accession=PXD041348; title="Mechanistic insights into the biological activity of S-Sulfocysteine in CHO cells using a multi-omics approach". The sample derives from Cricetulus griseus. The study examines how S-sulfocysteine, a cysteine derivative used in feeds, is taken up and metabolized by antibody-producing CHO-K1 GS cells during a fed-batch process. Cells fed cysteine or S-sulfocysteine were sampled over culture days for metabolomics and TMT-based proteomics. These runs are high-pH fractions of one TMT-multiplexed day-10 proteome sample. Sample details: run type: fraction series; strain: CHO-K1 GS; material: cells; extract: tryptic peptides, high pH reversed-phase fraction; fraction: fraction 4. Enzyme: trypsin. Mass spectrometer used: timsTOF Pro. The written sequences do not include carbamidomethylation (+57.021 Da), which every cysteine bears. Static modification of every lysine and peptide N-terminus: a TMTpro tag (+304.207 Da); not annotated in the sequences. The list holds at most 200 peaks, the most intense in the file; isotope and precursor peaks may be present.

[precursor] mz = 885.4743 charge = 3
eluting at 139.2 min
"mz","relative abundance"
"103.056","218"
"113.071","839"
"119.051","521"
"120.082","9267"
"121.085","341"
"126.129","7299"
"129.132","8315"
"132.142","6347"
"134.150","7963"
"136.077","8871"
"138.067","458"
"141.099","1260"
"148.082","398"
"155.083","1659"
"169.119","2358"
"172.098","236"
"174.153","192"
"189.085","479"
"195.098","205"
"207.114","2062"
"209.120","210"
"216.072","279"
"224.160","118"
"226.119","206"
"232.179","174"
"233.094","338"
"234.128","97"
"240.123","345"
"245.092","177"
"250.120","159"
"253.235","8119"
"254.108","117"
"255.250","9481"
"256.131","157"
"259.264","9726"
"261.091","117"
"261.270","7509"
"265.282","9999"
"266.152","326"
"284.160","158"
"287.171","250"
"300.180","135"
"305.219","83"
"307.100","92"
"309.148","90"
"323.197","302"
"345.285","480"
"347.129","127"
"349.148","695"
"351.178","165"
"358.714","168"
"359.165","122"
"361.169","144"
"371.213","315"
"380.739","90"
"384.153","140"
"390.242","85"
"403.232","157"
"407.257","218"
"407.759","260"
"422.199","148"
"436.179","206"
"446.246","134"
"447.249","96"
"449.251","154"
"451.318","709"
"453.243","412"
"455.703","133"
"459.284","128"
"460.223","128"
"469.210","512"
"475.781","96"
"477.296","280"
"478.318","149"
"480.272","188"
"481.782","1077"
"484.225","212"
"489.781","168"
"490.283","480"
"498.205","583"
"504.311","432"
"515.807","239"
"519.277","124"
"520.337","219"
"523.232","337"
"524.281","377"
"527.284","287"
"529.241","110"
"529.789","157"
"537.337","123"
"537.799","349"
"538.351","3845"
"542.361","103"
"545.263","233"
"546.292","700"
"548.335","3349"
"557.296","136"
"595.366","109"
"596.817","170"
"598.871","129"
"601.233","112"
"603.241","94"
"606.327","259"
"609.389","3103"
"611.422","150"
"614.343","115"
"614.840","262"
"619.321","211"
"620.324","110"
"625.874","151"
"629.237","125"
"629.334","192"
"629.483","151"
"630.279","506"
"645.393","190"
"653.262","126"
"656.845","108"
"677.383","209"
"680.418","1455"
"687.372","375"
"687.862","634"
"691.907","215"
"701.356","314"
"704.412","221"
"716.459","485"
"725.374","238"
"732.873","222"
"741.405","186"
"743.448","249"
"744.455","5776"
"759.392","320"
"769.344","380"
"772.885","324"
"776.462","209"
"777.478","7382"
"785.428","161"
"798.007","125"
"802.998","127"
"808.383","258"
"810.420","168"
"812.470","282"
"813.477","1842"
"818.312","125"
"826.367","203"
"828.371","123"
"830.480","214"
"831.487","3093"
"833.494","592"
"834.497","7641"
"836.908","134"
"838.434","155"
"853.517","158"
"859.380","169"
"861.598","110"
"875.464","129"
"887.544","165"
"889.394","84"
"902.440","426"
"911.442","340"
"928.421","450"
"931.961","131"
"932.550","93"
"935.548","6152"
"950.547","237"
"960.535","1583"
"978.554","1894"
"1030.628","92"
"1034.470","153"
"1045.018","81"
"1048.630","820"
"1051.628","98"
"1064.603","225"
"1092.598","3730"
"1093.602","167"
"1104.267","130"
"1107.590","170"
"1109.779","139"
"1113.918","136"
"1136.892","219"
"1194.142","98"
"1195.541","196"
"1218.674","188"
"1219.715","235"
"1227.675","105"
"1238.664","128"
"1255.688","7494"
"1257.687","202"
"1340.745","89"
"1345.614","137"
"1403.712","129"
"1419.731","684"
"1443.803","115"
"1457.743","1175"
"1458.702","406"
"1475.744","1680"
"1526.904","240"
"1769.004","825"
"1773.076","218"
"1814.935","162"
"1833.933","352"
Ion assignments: 451.318 -> y1; 538.351 -> y2; 609.389 -> y3; 680.418 -> y4; 777.478 -> y5; 834.497 -> y6; 935.548 -> y7; 1048.630 -> y8; 477.296 -> b2; 548.335 -> b3; 645.393 -> b4; 744.455 -> b5; 831.487 -> b6; 978.554 -> b7; 1092.598 -> b8; 1475.744 -> b11; 1030.628 -> y8-H2O; 1218.674 -> y10-H2O; 459.284 -> b2-H2O; 813.477 -> b6-H2O; 1457.743 -> b11-H2O; 520.337 -> a3; 716.459 -> a5; 1064.603 -> a8; 155.083 -> int(GP); 226.119 -> int(GPA); 284.160 -> int(PVS); 349.148 -> int(SFN); 384.153 -> int(YYG); 120.082 -> Imm-F; 136.077 -> Imm-Y; 126.129 -> tag reporter; 129.132 -> tag reporter; 132.142 -> tag reporter; 134.150 -> tag reporter; 121.085 -> Imm-F+i; 1093.602 -> b8+i
Candidate: ATAPVSFNYYGMITGPAASK, almost certain, 99%
Chemical formula: C109[13C]14H190N24[15N]4O34S; Mass error: -2.3 ppm; Matched intensity: 53%; Backbone bonds with an ion: 16 of 19; Stretches of unproven order: A1-T2, Y9-G11